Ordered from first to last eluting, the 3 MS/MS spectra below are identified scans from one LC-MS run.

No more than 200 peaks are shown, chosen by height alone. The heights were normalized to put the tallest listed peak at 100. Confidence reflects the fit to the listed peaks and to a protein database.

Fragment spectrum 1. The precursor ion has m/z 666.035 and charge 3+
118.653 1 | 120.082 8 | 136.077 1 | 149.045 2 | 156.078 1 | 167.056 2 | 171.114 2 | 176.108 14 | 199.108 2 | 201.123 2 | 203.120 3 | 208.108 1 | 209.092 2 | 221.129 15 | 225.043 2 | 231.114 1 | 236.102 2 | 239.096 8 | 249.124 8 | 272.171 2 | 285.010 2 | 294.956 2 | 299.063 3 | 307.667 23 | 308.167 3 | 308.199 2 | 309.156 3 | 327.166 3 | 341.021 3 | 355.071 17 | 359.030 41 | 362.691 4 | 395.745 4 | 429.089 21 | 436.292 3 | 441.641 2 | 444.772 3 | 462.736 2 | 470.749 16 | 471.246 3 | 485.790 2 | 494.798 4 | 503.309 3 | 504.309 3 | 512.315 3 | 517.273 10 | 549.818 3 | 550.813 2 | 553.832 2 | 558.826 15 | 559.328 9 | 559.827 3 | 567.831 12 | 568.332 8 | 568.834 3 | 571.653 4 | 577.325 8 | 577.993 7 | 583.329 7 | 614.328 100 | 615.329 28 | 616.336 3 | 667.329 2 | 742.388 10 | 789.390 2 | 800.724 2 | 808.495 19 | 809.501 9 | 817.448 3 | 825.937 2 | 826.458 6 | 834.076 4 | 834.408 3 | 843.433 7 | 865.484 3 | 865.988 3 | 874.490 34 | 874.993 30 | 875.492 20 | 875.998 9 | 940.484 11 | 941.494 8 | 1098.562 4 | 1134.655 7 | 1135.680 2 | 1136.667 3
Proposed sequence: FTPPIKTLGTPTQPGSTPR (good)
Calculated mass: 1995.0789 Da
Matched peaks:
ion	m/z
Imm-F	120.08
int(LG)	171.11
int(TP)	199.11
a2	221.13
b2-H2O	231.11
b2	249.12
y2	272.17
y6++	307.67
y6++ isotope	308.17
int(PPI)	308.20
int(PTQ-H2O)	309.16
int(PTQ)	327.17
y7-H2O++	362.69
int(PPIK)	436.29
y9++	470.75
y5	517.27
y17+++	583.33
y6	614.33
y6 isotope	615.33
y6 2nd isotope	616.34
y7	742.39
y16-NH3++	817.45
y8	843.43
y17-H2O++	865.48
y17-H2O++ isotope	865.99
y17++	874.49
y17++ isotope	874.99
y17++ 2nd isotope	875.49
y17++ 3rd isotope	876.00
y9	940.48
y9 isotope	941.49
y11	1098.56

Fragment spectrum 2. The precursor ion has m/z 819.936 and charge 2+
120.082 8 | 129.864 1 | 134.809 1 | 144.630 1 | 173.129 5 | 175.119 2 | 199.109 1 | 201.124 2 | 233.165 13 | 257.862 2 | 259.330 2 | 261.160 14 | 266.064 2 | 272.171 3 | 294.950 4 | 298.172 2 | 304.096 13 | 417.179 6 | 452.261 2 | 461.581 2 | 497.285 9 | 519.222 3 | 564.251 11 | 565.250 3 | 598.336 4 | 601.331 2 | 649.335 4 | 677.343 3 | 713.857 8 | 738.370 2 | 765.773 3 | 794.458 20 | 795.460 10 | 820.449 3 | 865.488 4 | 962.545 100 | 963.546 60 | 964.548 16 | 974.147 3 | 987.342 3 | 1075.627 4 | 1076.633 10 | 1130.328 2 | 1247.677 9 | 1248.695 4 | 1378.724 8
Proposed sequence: FLMGDLPAPVTPQPR (firm)
Calculated mass: 1637.8599 Da
Matched peaks:
ion	m/z
Imm-F	120.08
int(VT-CO)	173.13
y1	175.12
int(TP)	199.11
int(VT)	201.12
a2	233.17
b2	261.16
y2	272.17
int(MGD)	304.10
int(LMGD)	417.18
y4	497.29
b5	564.25
b5 isotope	565.25
y5	598.34
b6	677.34
y7	794.46
y7 isotope	795.46
y8	865.49
y9	962.55
y9 isotope	963.55
y9 2nd isotope	964.55
y10	1075.63
y12	1247.68
y13	1378.72

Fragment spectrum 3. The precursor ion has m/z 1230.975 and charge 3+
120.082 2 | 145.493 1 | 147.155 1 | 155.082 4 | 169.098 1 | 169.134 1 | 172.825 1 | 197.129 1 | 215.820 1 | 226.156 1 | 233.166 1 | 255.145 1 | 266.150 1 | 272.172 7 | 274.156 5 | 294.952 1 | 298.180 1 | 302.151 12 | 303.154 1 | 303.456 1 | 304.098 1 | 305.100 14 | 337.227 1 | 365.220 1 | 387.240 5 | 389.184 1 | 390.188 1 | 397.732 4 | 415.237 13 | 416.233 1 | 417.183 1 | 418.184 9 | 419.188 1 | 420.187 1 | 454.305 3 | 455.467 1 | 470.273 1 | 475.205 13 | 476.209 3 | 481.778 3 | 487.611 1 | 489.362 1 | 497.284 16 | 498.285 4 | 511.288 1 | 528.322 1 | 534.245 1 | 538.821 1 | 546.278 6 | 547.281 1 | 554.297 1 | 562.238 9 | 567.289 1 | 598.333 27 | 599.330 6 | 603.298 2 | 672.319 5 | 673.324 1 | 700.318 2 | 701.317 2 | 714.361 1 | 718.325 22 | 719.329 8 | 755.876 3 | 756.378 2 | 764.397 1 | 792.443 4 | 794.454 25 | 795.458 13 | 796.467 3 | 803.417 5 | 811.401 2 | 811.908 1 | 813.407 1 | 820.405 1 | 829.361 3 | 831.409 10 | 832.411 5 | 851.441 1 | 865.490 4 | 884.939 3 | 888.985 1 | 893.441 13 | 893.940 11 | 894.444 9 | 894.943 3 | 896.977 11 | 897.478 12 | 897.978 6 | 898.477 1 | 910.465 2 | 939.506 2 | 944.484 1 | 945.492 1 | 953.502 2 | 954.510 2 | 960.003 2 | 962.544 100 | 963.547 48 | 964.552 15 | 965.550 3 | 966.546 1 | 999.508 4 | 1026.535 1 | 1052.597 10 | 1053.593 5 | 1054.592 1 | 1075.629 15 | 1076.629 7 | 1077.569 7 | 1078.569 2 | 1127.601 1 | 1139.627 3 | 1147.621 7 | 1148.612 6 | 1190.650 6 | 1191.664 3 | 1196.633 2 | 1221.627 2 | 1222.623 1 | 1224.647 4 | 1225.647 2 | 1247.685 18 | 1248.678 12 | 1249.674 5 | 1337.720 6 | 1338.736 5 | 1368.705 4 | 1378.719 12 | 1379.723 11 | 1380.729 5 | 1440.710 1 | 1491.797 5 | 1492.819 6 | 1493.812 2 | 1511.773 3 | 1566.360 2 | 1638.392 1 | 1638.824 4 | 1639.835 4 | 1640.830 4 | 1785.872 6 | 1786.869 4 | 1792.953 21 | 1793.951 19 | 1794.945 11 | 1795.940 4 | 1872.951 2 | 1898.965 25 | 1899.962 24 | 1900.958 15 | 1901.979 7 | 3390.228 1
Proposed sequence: (+42.01)-MMLGSPTSPKPGVNAQFLPGFLMGDLPAPVTPQPR (firm)
Calculated mass: 3689.8772 Da
Matched peaks:
ion	m/z
Imm-F	120.08
int(PG)	155.08
int(PA)	169.10
int(PV-CO)	169.13
int(PV)	197.13
int(PK)	226.16
y2-NH3	255.15
int(PAP)	266.15
y2	272.17
int(PVT)	298.18
int(PGF)	302.15
int(PGF) isotope	303.15
int(MGD)	304.10
b2	305.10
int(PAPV)	365.22
int(MLGS)	389.18
a3	390.19
y7++	397.73
int(FLPG)	415.24
int(LMGD)	417.18
b3	418.18
b3 isotope	419.19
b4	475.21
b4 isotope	476.21
y9++	481.78
y4	497.28
y4 isotope	498.29
int(PTSPK)	511.29
a5	534.25
int(PGFLM)	546.28
int(PGFLM) isotope	547.28
b5	562.24
int(PGVNAQ)	567.29
y5	598.33
int(PGFLMG)	603.30
b15++	755.88
b15++ isotope	756.38
y7	794.45
y7 isotope	795.46
y7 2nd isotope	796.47
b8-H2O	829.36
y8	865.49
b17++	893.44
b17++ isotope	893.94
b17++ 2nd isotope	894.44
b17++ 3rd isotope	894.94
y17++	896.98
y17++ isotope	897.48
y17++ 2nd isotope	897.98
y17++ 3rd isotope	898.48
y9	962.54
y9 isotope	963.55
y9 2nd isotope	964.55
y9 3rd isotope	965.55
y10	1075.63
y10 isotope	1076.63
y11	1190.65
y11 isotope	1191.66
y23-NH3++	1224.65
y12	1247.69
y12 isotope	1248.68
y12 2nd isotope	1249.67
y13	1378.72
y13 isotope	1379.72
y13 2nd isotope	1380.73
b28-NH3++	1440.71
y14	1491.80
b17	1785.87
b17 isotope	1786.87
y17	1792.95
y17 isotope	1793.95
y17 2nd isotope	1794.95
y17 3rd isotope	1795.94
b18	1898.97
b18 isotope	1899.96
b18 2nd isotope	1900.96

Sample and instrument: Species sampled: Homo sapiens. For these spectra the fragmentation method was HCD.